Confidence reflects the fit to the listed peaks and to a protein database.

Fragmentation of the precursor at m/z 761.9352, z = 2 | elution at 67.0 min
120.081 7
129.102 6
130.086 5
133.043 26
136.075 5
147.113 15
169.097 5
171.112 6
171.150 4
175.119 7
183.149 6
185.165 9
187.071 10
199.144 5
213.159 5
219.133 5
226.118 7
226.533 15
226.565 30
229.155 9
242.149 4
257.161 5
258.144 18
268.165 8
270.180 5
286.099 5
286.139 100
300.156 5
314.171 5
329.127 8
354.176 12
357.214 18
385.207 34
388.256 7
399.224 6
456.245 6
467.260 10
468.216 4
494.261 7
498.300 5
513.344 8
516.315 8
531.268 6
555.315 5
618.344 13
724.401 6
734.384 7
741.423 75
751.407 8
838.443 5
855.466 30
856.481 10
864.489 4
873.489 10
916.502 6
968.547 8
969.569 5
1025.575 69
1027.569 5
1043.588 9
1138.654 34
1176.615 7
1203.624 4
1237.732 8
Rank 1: ADVVIGLNPQQLQK
Probability correct: 0.99
PTMs: none
Precursor error: +2.9 ppm
Backbone bonds with an ion: 10 of 13
Protein: Thiamine ABC transporter substrate-binding protein (CBS1_09250, A0ABX5QUD6)
Location: 76-89
Species: Fervidobacterium changbaicum
Neutral mass: 1521.856 Da
Residues the ladder does not order: A1-D2, P9-Q10, L12-Q13
Peak assignments:
| m/z | ion |
|---|---|
| 129.102 | y1-18 |
| 130.086 | y1-17 |
| 147.113 | y1 |
| 171.112 | int. IG |
| 171.150 | int. VV-28 |
| 185.165 | int. VI-28 |
| 187.071 | b2 |
| 199.144 | int. VV |
| 213.159 | int. VI |
| 226.118 | int. PQ |
| 242.149 | int. QL |
| 257.161 | y2-18 |
| 258.144 | a3 |
| 270.180 | int. VIG |
| 286.139 | b3 |
| 314.171 | int. DVV |
| 354.176 | int. PQQ |
| 357.214 | a4 |
| 385.207 | b4 |
| 388.256 | y3 |
| 467.260 | int. PQQL |
| 468.216 | int. NPQQ |
| 498.300 | y4-18 |
| 516.315 | y4 |
| 555.315 | b6 |
| 724.401 | y6-17 |
| 741.423 | y6 |
| 838.443 | y7-17 |
| 855.466 | y7 |
| 968.547 | y8 |
| 1025.575 | y9 |
| 1138.654 | y10 |
| 1237.732 | y11 |

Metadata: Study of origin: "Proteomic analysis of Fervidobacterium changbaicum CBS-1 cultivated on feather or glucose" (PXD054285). Species: Fervidobacterium changbaicum. enzyme=trypsin. Measurements were performed with Orbitrap Exploris 480 as the instrument.